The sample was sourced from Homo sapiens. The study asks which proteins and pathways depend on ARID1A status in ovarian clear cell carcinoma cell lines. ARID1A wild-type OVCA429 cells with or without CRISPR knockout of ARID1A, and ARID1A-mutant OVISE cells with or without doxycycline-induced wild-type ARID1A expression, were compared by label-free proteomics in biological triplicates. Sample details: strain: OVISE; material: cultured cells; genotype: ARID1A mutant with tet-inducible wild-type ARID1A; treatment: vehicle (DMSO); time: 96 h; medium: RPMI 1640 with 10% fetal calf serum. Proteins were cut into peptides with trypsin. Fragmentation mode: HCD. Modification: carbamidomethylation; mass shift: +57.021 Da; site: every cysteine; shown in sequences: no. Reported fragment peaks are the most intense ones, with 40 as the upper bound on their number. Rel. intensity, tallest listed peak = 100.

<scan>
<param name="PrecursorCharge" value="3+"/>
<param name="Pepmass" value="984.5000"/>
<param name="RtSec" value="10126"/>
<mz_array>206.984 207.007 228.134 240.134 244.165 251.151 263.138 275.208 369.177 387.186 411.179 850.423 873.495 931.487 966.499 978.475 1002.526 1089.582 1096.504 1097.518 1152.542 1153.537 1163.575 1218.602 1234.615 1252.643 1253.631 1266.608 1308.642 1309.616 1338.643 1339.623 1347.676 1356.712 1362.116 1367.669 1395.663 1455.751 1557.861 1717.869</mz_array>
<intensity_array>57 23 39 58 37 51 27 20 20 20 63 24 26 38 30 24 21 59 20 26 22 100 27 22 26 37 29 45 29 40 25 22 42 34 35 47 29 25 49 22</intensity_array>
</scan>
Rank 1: EKEELELLKEDVQDYSEDLQEIKK picked at isotope +1, 75%; EKEELELLKEDVQ[Deamidated]DYSEDLQEIKK, 15%
Source protein: Mitochondrial proton/calcium exchanger protein (LETM1, O95202) | Location: 565-588 | Protein's organism: Homo sapiens
Annotated peaks (top candidate):
  240.134 b_2-H2O
  275.208 y_2
  369.177 b_3-H2O
  387.186 b_3
  873.495 y_7
  966.499 b_8-H2O
  978.475 p-NH3³⁺
  1089.582 y_9
  1153.537 b_19²⁺
  1234.615 y_10-H2O
  1252.643 y_10
  1338.643 b_22²⁺
  1356.712 b_11
  1367.669 y_11
  1455.751 b_12